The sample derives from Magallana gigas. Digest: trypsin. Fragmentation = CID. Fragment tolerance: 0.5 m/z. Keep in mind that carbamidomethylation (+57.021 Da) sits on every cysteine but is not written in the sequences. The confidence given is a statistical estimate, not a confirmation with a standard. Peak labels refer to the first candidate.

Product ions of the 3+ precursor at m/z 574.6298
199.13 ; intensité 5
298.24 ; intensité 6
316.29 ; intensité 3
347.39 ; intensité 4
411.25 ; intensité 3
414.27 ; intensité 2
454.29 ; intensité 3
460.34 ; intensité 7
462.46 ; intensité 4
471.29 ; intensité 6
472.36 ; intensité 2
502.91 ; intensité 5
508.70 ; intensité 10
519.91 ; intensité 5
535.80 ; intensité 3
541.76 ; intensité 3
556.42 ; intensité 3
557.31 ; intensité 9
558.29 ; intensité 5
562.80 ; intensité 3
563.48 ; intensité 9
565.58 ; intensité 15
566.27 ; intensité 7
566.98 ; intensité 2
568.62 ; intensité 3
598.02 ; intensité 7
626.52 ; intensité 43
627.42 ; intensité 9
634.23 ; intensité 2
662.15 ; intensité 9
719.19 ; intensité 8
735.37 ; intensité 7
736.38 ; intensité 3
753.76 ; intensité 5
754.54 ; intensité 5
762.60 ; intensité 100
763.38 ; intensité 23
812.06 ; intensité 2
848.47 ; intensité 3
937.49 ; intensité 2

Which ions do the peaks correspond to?
414.27: y8 2+, 519.91: y10 2+, 598.02: y12 2+, 626.52: y13 2+, 662.15: y14 2+, 762.60: y16 2+, 508.70: y16 3+, 812.06: y17 2+, 199.13: b2, 471.29: b5, 557.31: a7, 472.36: b5 iso1

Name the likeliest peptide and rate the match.
VVSNAGGVNPHGCAAALK [99%]